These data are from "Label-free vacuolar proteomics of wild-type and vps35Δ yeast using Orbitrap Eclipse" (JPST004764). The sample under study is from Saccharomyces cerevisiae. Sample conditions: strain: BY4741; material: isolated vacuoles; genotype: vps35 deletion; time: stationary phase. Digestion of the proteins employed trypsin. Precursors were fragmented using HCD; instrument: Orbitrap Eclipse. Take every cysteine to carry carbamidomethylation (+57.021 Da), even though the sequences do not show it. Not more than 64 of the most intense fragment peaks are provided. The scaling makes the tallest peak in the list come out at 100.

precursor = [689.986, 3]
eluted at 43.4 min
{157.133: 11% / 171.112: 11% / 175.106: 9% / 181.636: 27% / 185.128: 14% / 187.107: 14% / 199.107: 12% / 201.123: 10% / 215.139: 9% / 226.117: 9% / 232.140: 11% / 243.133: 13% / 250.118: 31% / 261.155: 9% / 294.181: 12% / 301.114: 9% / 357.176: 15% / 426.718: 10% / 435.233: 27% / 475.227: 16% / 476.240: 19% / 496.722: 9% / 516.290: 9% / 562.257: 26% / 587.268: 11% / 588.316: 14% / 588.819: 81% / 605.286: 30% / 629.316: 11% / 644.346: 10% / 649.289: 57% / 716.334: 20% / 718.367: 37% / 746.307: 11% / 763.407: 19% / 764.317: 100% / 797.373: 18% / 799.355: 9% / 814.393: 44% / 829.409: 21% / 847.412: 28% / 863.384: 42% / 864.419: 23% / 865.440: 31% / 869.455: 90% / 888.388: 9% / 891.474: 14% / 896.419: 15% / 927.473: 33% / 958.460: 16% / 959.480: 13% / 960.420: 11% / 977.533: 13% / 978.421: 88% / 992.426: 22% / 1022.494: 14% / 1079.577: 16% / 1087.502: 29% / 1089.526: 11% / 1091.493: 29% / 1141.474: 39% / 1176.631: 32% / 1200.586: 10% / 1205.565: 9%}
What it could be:
#1 IAESLDANLYDVDSSNEGR: firm, 99%
Modified residues: none
Calculated monoisotopic mass: 2066.9393 Da
Share of listed intensity explained: 31%
Species: Saccharomyces cerevisiae
Order not fixed by the main ion series: I1-A2, E3-D6, A7-N8, Y10-D11, N16-E17, G18-R19
Peak assignments: 764.317 is y7, 649.289 is y6, 814.393 is b8, 863.384 is y8, 1141.474 is y10, 927.473 is b9, 562.257 is y5, 797.373 is b8-NH3, 475.227 is y4, 185.128 is b2, 746.307 is y7-H2O, 629.316 is b6, 157.133 is a2, 232.140 is y2, 1205.565 is b11, 301.114 is internal DAN